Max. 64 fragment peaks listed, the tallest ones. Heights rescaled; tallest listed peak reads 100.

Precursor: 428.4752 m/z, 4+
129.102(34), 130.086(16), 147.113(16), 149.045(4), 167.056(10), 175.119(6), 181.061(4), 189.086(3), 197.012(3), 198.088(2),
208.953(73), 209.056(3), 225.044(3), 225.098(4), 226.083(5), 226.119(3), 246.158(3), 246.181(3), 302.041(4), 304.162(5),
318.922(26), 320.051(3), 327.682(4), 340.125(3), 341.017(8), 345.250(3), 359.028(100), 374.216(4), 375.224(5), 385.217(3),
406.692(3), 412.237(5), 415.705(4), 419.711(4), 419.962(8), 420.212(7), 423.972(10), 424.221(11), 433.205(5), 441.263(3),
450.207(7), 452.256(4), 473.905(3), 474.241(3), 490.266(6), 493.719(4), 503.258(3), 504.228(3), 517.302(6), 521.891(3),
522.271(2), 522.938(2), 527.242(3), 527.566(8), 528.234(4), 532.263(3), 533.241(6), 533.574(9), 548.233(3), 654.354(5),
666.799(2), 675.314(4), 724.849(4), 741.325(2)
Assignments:
129.102: y1-18
130.086: y1-17
147.113: y1
225.098: b2-18
226.083: b2-17
246.181: y2
327.682: y6^2
340.125: b3-18
345.250: y3
375.224: y10^3
423.972: parent-18^4
424.221: parent-17^4
441.263: y8^2
490.266: y13^3
517.302: y5
654.354: y6
675.314: b12-17^2
Ranked matches:
1. QNDTENKKVHGDVVK (very high)
PTMs: none; Calculated mass: 1709.8697 Da; Intensity explained: 26%; Bond coverage: 8 of 14; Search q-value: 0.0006; Order not shown by the fragments: Q1-N2, D3-E5, N6-K7, K8-V9, G11-D12

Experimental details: The study covers Homo sapiens and Mus musculus. Proteins were cut into peptides with trypsin. Instrument | Q Exactive.